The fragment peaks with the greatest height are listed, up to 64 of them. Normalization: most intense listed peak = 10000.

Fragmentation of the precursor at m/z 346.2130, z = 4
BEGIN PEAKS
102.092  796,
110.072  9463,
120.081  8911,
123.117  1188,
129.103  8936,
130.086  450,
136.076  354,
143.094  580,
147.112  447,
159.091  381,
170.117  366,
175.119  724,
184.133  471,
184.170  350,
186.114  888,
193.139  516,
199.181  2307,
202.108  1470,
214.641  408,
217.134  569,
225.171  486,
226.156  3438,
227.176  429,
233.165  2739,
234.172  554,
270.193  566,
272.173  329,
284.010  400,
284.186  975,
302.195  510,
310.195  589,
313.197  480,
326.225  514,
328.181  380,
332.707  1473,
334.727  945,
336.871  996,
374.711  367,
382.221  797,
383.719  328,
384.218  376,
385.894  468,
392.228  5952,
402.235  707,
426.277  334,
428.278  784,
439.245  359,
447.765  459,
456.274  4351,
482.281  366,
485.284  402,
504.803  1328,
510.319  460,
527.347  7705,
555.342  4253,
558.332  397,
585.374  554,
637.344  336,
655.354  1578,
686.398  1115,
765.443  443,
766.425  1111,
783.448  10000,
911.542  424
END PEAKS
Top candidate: LLFPKPQRPGTK (confident, 99%)
Mods: none
Elemental formula: C65H108N18O15
Theoretical neutral mass: 1380.8242 Da
Cleavages seen: 8 of 11
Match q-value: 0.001
Specificity: one end was not made by the enzyme
Order not shown by the fragments: P9-T11
Peak annotations:
147.112	y1
402.235	y4
558.332	y5
686.398	y6
783.448	y7
392.228	y7(2+)
911.542	y8
456.274	y8(2+)
504.803	y9(2+)
336.871	y9(3+)
385.894	y10(3+)
227.176	b2
129.103	y1-H2O
130.086	y1-NH3
765.443	y7-H2O
766.425	y7-NH3
383.719	y7-NH3(2+)
447.765	y8-NH3(2+)
199.181	a2
226.156	int PK
382.221	int PQR
439.245	int QRPG
510.319	int KPQR
637.344	int PQRPGT
120.081	F immonium

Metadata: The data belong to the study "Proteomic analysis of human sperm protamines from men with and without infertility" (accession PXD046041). Organism of origin: Homo sapiens. Sample details: material: sperm; extract: acid-extracted protamines, gel bands of protamine 1 and 2. Enzyme: trypsin. Instrument used: Orbitrap Fusion Lumos.